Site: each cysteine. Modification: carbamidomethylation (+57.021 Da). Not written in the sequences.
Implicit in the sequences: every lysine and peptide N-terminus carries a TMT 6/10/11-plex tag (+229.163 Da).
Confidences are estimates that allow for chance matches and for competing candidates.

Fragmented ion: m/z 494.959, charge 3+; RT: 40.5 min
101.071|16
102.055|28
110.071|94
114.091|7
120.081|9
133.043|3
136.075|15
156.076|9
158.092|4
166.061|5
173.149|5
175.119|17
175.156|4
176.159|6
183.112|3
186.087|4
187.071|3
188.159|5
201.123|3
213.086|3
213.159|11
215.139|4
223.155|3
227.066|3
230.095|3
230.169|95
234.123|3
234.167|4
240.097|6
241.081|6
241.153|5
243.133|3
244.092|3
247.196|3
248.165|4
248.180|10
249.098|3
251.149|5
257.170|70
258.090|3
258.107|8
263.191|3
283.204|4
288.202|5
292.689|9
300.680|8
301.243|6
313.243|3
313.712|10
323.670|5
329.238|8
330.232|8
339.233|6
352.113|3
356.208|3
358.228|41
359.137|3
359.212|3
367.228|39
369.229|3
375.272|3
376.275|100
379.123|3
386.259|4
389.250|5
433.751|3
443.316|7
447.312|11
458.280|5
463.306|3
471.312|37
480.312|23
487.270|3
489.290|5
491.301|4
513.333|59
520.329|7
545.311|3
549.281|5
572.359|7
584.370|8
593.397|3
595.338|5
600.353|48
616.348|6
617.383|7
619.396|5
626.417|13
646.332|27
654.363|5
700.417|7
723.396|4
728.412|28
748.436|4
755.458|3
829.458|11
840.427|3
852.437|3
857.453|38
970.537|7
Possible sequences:
1) QLEQELHK (high, 99%)
Chemical formula: C60[13C]8H113N15[15N]2O19
Calculated mass: 1481.8608 Da
Intensity explained: 64%
Bonds covered: 7 of 7
Protein match: Microspherule protein 1 (Mcrs1, Q99L90)
Taxon: Mus musculus
Observed mass: 1481.855 Da
Ions assigned:
- 376.275: y1
- 513.333: y2
- 257.170: y2^2
- 626.417: y3
- 313.712: y3^2
- 755.458: y4
- 358.228: b1
- 471.312: b2
- 600.353: b3
- 728.412: b4
- 857.453: b5
- 970.537: b6
- 369.229: y4-H2O^2
- 433.751: y5-NH3^2
- 840.427: b5-NH3
- 330.232: a1
- 443.316: a2
- 572.359: a3
- 700.417: a4
- 829.458: a5
- 215.139: int LE-CO
- 223.155: int LH-CO
- 240.097: int EQ-H2O
- 243.133: int LE
- 251.149: int LH
- 258.107: int EQ
- 101.071: Q immonium
- 102.055: E immonium
- 110.071: H immonium
- 230.169: intact tag

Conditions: The material is from Mus musculus. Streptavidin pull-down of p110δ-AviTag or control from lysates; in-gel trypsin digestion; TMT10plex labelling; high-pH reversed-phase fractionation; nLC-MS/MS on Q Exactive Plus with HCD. Sample conditions: material: CD4+ T cell blasts; extract: streptavidin affinity purification; mixed: p110δ-AviTag vs control pull-down, unstimulated vs TCR-stimulated. Enzymatic digestion was performed using trypsin. Fragmentation was carried out by HCD, with Q Exactive Plus as the instrument.